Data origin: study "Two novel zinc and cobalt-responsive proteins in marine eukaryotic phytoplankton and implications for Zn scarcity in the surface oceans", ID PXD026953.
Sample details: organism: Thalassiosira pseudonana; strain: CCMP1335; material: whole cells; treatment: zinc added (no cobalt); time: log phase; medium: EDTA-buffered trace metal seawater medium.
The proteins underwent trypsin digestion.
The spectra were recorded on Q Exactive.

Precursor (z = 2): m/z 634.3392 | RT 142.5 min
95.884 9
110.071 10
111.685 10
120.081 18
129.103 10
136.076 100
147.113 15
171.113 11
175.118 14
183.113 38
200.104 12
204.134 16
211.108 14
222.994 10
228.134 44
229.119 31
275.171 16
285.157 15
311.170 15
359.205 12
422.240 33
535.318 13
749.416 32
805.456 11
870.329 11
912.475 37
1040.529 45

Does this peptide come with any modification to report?
No modification to report.

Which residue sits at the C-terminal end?
Lysine, i.e. K.

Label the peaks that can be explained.
- 147.11: y1
- 204.13: y2
- 275.17: y3
- 422.24: y4
- 535.32: y5
- 749.42: y7
- 912.48: y8
- 1040.53: y10
- 228.13: b2
- 285.16: b3
- 129.10: y1-H2O
- 211.11: b2-NH3
- 120.08: Imm-F
- 136.08: Imm-Y

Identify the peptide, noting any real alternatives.
1. LNGAYDVLFAGK, probability 0.99

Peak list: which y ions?
y1, y2, y3, y4, y5, y7, y8 and y10.

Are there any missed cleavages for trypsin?
None present.

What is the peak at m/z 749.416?
Ion: y7. m/z: 749.416. Corresponds to the last 7 residues (DVLFAGK), charge 1+.